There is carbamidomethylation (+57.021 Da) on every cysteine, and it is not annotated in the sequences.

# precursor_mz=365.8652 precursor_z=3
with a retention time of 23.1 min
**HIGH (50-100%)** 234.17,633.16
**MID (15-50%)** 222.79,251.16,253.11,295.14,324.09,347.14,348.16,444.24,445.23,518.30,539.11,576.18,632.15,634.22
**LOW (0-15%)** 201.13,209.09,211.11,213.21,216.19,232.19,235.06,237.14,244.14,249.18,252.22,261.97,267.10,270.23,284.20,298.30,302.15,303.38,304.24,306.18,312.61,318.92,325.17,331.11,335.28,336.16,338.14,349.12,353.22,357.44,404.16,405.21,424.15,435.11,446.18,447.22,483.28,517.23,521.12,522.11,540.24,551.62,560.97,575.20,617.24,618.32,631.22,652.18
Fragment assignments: y2 at 234.17, y3 at 347.14, y4 at 444.24, y4^2 at 222.79, b3 at 353.22, b4 at 424.15, b5 at 539.11, b6 at 652.18, b2 or y2-H2O at 216.19, b5^2 or y5-H2O^2 at 270.23, y4 13C at 445.23, b5 13C at 540.24
Best candidate: SQHADLPLSK (99%)
Modified residues: none
Elemental formula: C47H78N14O16
Matched intensity: 30%
Source protein: Uncharacterized protein YheG (yheG, O07548)
Species: Bacillus subtilis
Order taken from the database: S1-H3, S9-K10

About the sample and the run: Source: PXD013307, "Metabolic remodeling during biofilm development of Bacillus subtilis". The sample analysed here came from Bacillus subtilis subsp. subtilis NCIB 3610 = ATCC 6051 = DSM 10. The sample was digested using trypsin. The peptide ions were fragmented by HCD. The fragment scans are low resolution (about ±0.5 m/z).